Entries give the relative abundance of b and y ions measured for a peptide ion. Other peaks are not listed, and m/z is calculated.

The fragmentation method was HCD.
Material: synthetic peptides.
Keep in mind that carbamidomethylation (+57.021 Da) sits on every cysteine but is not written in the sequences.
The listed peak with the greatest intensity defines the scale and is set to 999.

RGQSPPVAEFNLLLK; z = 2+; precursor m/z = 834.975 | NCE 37
* 147.113 -> 291 y1;
* 214.130 -> 9 b2;
* 260.197 -> 310 y2;
* 342.188 -> 39 b3;
* 361.701 -> 49 b7^2;
* 373.281 -> 117 y3;
* 397.219 -> 202 b8^2;
* 429.220 -> 177 b4;
* 461.741 -> 383 b9^2;
* 486.365 -> 47 y4;
* 526.273 -> 39 b5;
* 535.275 -> 164 b10^2;
* 592.296 -> 98 b11^2;
* 600.408 -> 17 y5;
* 648.838 -> 306 b12^2;
* 705.380 -> 35 b13^2;
* 722.394 -> 433 b7;
* 747.476 -> 22 y6;
* 793.432 -> 381 b8;
* 922.474 -> 999 b9;
* 947.556 -> 7 y8;
* 1069.542 -> 197 b10;
* 1183.585 -> 510 b11;
* 1240.730 -> 11 y11;
* 1296.670 -> 176 b12;
* 1409.754 -> 113 b13;
* 1522.838 -> 36 b14

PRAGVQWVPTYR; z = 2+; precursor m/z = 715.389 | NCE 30
* 175.119 -> 999 y1;
* 254.161 -> 229 b2;
* 439.230 -> 87 y3;
* 536.283 -> 378 y4;
* 795.426 -> 105 b7;
* 894.494 -> 333 b8;
* 949.489 -> 96 y7;
* 1105.579 -> 106 y9;
* 1176.616 -> 253 y10;
* 1255.658 -> 139 b11

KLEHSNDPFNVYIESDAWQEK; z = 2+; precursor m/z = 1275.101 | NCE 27
* 508.288 -> 167 b4;
* 590.293 -> 198 y4;
* 661.330 -> 361 y5;
* 824.390 -> 999 b7;
* 863.389 -> 173 y7;
* 944.939 -> 84 b16^2;
* 992.432 -> 256 y8;
* 1068.511 -> 147 b9;
* 1073.497 -> 92 b18^2;
* 1089.990 -> 311 y18^2;
* 1137.527 -> 186 b19^2;
* 1154.511 -> 272 y19^2;
* 1182.554 -> 93 b10;
* 1202.048 -> 273 b20^2;
* 1211.053 -> 172 y20^2;
* 1268.579 -> 388 y10;
* 1281.622 -> 294 b11;
* 1444.686 -> 148 b12;
* 1481.691 -> 89 y12;
* 1557.770 -> 209 b13;
* 1686.812 -> 104 b14;
* 1725.812 -> 778 y14;
* 1840.839 -> 101 y15;
* 1888.871 -> 135 b16

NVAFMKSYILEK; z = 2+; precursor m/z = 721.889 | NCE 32
* 147.113 -> 310 y1;
* 214.119 -> 999 b2;
* 276.155 -> 230 y2;
* 285.156 -> 688 b3;
* 346.183 -> 27 b6^2;
* 389.239 -> 261 y3;
* 432.224 -> 186 b4;
* 440.761 -> 24 y7^2;
* 471.231 -> 13 b8^2;
* 502.324 -> 108 y4;
* 506.281 -> 84 y8^2;
* 563.265 -> 52 b5;
* 579.815 -> 189 y9^2;
* 615.334 -> 460 y10^2;
* 664.868 -> 99 y11^2;
* 665.387 -> 168 y5;
* 691.360 -> 13 b6;
* 752.419 -> 375 y6;
* 778.392 -> 56 b7;
* 880.514 -> 349 y7;
* 941.455 -> 78 b8;
* 1011.554 -> 445 y8;
* 1054.539 -> 107 b9;
* 1158.623 -> 415 y9;
* 1167.623 -> 26 b10;
* 1229.660 -> 548 y10

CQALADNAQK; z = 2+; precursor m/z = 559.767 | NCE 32
* 147.113 -> 220 y1;
* 275.171 -> 64 y2;
* 289.096 -> 715 b2;
* 346.208 -> 113 y3;
* 360.134 -> 587 b3;
* 460.251 -> 215 y4;
* 473.218 -> 92 b4;
* 575.278 -> 274 y5;
* 646.315 -> 688 y6;
* 759.400 -> 539 y7;
* 830.437 -> 999 y8;
* 844.362 -> 27 b8